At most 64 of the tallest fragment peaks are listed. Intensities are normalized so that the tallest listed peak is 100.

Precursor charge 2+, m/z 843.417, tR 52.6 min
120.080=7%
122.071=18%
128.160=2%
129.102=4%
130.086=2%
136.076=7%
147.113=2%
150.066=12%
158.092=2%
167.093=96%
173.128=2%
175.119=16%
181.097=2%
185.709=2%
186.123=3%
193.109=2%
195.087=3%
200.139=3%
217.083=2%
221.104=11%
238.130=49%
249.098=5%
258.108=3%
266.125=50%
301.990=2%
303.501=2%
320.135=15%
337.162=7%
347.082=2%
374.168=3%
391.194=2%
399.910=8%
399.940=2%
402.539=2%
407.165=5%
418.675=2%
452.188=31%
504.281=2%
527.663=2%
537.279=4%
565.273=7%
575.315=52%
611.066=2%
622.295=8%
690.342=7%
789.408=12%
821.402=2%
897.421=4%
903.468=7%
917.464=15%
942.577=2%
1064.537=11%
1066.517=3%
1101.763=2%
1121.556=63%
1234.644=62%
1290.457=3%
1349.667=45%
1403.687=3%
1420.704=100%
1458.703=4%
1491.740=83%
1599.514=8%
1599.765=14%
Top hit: (cam)-HAADLGFQVDALSER (confidence 0.60); alternatively H(cam)AADLGFQVDALSER (confidence 0.30)
Positional isomers that this scan does not fully resolve.
Neutral mass: 1684.819 Da
Ions assigned, assuming the first:
120.080=7% "immonium F"
122.071=18% "unassigned"
128.160=2% "unassigned"
129.102=4% "unassigned"
130.086=2% "unassigned"
136.076=7% "unassigned"
147.113=2% "unassigned"
150.066=12% "unassigned"
158.092=2% "y1-NH3"
167.093=96% "a1"
173.128=2% "unassigned"
175.119=16% "y1"
181.097=2% "unassigned"
185.709=2% "unassigned"
186.123=3% "unassigned"
193.109=2% "unassigned"
195.087=3% "b1"
200.139=3% "unassigned"
217.083=2% "SE internal"
221.104=11% "unassigned"
238.130=49% "a2"
249.098=5% "unassigned"
258.108=3% "AAD internal"
266.125=50% "b2"
301.990=2% "unassigned"
303.501=2% "unassigned"
320.135=15% "unassigned"
337.162=7% "b3"
347.082=2% "unassigned"
374.168=3% "y3-NH3"
391.194=2% "y3"
399.910=8% "unassigned"
399.940=2% "unassigned"
402.539=2% "unassigned"
407.165=5% "unassigned"
418.675=2% "unassigned"
452.188=31% "b4"
504.281=2% "y4"
527.663=2% "unassigned"
537.279=4% "a5"
565.273=7% "b5"
575.315=52% "y5"
611.066=2% "unassigned"
622.295=8% "b6"
690.342=7% "y6"
789.408=12% "y7"
821.402=2% "unassigned"
897.421=4% "b8"
903.468=7% "unassigned"
917.464=15% "y8"
942.577=2% "unassigned"
1064.537=11% "y9"
1066.517=3% "unassigned"
1101.763=2% "unassigned"
1121.556=63% "y10"
1234.644=62% "y11"
1290.457=3% "unassigned"
1349.667=45% "y12"
1403.687=3% "y13-NH3"
1420.704=100% "y13"
1458.703=4% "unassigned"
1491.740=83% "y14"
1599.514=8% "unassigned"
1599.765=14% "unassigned"

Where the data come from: Organism(s): Schistosoma mansoni. Sample details: material: esophageal fragment; time: adult, 45 days after mouse infection. enzyme=trypsin.